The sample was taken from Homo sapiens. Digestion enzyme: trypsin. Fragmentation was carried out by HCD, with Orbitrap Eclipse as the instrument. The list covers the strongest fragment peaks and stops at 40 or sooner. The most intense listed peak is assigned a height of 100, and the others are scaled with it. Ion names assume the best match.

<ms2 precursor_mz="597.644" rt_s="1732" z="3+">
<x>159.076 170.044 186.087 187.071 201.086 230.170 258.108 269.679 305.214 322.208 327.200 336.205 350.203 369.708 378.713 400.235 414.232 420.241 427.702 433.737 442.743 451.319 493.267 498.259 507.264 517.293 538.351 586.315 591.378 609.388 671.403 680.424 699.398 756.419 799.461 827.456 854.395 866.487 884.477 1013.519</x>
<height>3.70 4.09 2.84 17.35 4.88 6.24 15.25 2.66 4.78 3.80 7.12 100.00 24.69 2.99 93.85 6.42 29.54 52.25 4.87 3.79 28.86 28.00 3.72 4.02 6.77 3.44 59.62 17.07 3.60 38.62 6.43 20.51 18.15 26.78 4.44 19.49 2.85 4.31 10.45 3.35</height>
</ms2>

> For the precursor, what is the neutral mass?
1789.910 Da. Working: subtract the proton mass 1.00728 from the m/z, then multiply by 3.

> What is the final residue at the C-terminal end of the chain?
K, that is, lysine.

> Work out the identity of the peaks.
| m/z | ion |
|---|---|
| 451.319 | y_1+ |
| 538.351 | y_2+ |
| 269.679 | y_2++ |
| 609.388 | y_3+ |
| 680.424 | y_4+ |
| 866.487 | y_6+ |
| 420.241 | b_1+ |
| 517.293 | b_2+ |
| 854.395 | b_5+ |
| 591.378 | y_3-H2O+ |
| 586.315 | b_3-H3PO4+ |
| 699.398 | b_4-H3PO4+ |
| 756.419 | b_5-H3PO4+ |
| 827.456 | b_6-H3PO4+ |
| 884.477 | b_7-H3PO4+ |
| 1013.519 | b_8-H3PO4+ |
| 159.076 | AS internal |
| 186.087 | GAG internal |
| 187.071 | GE internal |
| 201.086 | EA internal |
| 258.108 | AGE internal |
| 305.214 | cleaved tag |

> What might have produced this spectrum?
1. (+304.21)-DPS(+79.97)LGAGEAASK(+304.21) (very strong, 99%)

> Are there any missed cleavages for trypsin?
Missed sites: 0.

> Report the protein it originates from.
A-kinase anchor protein 12 (AKAP12, Q02952), residues 217 to 228.

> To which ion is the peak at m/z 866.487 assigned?
m/z 866.487 is identified as y_6+, representing the last 6 residues (GEAASK), charge 1+.